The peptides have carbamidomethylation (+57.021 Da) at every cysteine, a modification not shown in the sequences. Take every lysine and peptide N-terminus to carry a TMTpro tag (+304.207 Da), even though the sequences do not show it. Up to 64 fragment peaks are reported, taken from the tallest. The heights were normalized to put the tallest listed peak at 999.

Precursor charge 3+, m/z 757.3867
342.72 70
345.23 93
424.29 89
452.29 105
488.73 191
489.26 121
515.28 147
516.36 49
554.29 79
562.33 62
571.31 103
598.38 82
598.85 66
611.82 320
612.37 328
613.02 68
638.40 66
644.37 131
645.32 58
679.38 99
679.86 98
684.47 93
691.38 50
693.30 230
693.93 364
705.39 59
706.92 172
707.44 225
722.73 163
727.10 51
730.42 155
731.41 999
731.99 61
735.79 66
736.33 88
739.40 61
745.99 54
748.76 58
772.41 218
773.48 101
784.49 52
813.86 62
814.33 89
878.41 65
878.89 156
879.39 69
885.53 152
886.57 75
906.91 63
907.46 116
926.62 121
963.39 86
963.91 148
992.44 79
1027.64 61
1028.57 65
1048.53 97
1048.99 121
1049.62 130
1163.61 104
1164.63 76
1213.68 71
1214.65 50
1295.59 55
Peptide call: EHLYEMDYLQEGIGLR, 0.99
PTMs: only the fixed ones
Monoisotopic mass: 2269.1374 Da
Share of listed intensity explained: 37%
Bonds covered: 13 of 15
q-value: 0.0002
Protein: Protein translocase subunit SecA (secA, A0A291Q9L4)
Species: Streptomyces formicae
Neutral mass: 2269.138 Da
Residues the ladder does not order: E1-H2, G14-L15
Peak assignments:
345.23: y3
515.28: y5
644.37: y6
772.41: y7
885.53: y8
1163.61: y10
571.31: b2
342.72: b3^2+
424.29: b4^2+
488.73: b5^2+
611.82: b7^2+
693.30: b8^2+
814.33: b10^2+
878.89: b11^2+
906.91: b12^2+
963.91: b13^2+
1048.99: b15^2+
684.47: b3 or b8-18^2+
516.36: y5 13C
645.32: y6 13C
773.48: y7 13C
886.57: y8 13C
1164.63: y10 13C

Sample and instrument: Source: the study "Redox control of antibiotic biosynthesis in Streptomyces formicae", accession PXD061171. The biological source of the sample is Streptomyces formicae. Sample details: material: whole-cell biomass; medium: SFM agar; time: 5 days growth. Cleavage enzyme: trypsin. The instrument was Orbitrap Eclipse, and the fragmentation method was CID. Fragment m/z values are accurate only to about 0.5.